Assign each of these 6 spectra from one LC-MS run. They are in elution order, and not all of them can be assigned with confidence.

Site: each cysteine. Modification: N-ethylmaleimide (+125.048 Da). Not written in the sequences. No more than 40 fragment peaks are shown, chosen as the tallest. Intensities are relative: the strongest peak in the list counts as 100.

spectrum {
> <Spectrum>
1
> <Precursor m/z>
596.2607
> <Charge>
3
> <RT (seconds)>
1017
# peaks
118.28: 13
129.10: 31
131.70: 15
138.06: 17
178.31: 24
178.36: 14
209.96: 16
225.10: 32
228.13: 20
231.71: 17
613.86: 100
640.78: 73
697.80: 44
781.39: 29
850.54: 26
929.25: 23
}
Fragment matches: -
Proposed peptide: no confident match
Observed mass: 1785.760 Da

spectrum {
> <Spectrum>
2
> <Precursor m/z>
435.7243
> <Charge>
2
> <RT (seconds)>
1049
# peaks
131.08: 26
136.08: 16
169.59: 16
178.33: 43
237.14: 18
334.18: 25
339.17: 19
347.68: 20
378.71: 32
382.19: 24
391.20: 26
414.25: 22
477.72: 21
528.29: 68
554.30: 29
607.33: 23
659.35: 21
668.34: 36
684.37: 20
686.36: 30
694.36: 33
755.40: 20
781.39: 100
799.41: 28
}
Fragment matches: -
Proposed peptide: unassigned
Observed mass: 869.434 Da

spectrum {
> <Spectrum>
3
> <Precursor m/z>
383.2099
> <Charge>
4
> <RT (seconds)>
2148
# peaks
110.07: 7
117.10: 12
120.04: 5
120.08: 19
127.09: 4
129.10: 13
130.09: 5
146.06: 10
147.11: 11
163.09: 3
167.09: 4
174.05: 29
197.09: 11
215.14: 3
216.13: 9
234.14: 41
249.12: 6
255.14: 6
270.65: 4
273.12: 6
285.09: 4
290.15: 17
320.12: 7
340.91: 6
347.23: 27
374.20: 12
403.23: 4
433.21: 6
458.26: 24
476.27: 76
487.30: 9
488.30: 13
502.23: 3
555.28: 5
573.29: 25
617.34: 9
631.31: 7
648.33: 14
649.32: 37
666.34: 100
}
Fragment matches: -
Proposed peptide: no reliable match
Observed mass: 1528.810 Da

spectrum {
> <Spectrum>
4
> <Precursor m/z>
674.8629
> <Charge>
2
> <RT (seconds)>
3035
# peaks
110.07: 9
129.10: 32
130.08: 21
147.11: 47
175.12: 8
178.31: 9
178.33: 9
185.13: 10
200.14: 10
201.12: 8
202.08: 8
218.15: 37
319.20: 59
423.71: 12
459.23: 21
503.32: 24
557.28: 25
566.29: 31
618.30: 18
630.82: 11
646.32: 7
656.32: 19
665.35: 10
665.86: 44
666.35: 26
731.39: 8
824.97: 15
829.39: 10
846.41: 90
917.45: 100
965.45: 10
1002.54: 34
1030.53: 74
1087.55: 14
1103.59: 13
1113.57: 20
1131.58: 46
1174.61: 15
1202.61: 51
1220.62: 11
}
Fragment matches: 129.10 is y1-H2O, 130.08 is y1-NH3, 147.11 is y1, 185.13 is internal AI, 200.14 is y2-H2O, 201.12 is y2-NH3, 218.15 is y2, 319.20 is y3, 423.71 is b7(2+), 459.23 is b8(2+), 503.32 is y5, 557.28 is b10-H2O(2+), 566.29 is b10(2+), 618.30 is b5, 665.86 is parent-H2O(2+), 666.35 is parent-NH3(2+), 731.39 is b6, 829.39 is b7-NH3, 846.41 is b7, 917.45 is b8, 1002.54 is a9, 1030.53 is b9, 1103.59 is a10, 1113.57 is b10-H2O, 1131.58 is b10, 1174.61 is y11-H2O, 1202.61 is b11
Proposed peptide: RGQFELDAITAK - high
Error: -2.5 ppm
Backbone bonds with an ion: 7 of 11
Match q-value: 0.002
Observed mass: 1347.711 Da

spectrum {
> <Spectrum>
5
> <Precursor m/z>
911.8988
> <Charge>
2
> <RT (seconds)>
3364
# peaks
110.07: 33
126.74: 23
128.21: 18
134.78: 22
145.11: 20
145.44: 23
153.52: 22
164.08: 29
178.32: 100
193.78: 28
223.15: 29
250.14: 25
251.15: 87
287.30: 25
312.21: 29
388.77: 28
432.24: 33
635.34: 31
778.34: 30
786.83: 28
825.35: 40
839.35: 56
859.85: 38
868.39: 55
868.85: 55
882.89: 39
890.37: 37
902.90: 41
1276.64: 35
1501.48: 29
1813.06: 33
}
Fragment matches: -
Proposed peptide: no confident match
Observed mass: 1821.783 Da

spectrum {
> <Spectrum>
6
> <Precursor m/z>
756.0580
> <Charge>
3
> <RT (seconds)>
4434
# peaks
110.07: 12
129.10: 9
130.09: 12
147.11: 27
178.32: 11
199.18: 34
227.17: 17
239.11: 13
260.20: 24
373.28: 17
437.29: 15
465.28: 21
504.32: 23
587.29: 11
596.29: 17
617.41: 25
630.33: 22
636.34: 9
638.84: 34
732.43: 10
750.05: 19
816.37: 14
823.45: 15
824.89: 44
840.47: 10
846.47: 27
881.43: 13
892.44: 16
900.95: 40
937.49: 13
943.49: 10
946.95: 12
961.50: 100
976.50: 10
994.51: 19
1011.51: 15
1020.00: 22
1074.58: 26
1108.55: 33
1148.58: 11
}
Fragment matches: -
Proposed peptide: unknown
Observed mass: 2265.152 Da

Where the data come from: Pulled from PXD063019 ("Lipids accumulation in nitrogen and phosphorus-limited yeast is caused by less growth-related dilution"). The study covers Yarrowia lipolytica and Rhodotorula toruloides. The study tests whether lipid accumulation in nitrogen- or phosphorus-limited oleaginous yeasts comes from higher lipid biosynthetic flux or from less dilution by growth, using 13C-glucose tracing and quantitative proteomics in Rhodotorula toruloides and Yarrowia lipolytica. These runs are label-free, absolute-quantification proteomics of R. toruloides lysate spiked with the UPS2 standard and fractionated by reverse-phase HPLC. Sample details: strain: IFO0880; material: cells; method: label-free data-dependent acquisition, Orbitrap Fusion Lumos. Enzyme used for proteolysis: trypsin. Fragmentation type: HCD.